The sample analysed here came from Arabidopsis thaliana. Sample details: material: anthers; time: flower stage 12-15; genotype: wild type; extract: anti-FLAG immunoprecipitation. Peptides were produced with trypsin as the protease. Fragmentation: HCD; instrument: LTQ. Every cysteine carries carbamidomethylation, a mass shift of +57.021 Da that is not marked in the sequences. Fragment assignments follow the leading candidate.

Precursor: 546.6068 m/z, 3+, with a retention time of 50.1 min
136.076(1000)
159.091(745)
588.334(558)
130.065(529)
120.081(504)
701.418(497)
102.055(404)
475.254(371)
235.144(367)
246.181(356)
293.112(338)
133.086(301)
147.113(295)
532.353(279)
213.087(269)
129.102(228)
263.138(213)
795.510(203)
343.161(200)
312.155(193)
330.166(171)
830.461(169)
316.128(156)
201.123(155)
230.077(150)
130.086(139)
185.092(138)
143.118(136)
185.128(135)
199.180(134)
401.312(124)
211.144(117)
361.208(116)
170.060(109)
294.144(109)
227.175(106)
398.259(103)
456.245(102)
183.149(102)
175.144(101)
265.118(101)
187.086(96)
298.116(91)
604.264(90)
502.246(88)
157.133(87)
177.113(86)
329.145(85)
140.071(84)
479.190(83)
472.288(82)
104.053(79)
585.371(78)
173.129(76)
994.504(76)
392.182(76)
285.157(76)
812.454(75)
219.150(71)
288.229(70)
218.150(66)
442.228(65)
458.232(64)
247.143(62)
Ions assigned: 147.113 is y1, 246.181 is y2, 361.208 is y3, 475.254 is y4, 588.334 is y5, 701.418 is y6, 830.461 is y7, 330.166 is b3, 129.102 is y1-H2O, 130.086 is y1-NH3, 812.454 is y7-H2O, 213.087 is b2-H2O, 312.155 is b3-H2O, 604.264 is b5-H2O, 102.055 is a1, 173.129 is int(TV-CO), 199.180 is int(LL-CO), 201.123 is int(TV), 227.175 is int(LL), 230.077 is int(ND), 235.144 is int(VY-CO), 263.138 is int(VY), 265.118 is int(YE-CO), 293.112 is int(YE), 298.116 is int(EW-H2O), 316.128 is int(EW), 329.145 is int(NDV), 343.161 is int(LND), 392.182 is int(VYE), 442.228 is int(LNDV), 456.245 is int(LLND), 479.190 is int(YEW), 136.076 is immonium Y, 159.091 is immonium W
First choice: ETVYEWELLNDVK (high)
PTMs: none; Theoretical neutral mass: 1636.7985 Da; Matched intensity: 66%; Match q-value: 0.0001; Observed mass: 1636.799 Da; Stretches of unproven order: E1-V3, Y4-W6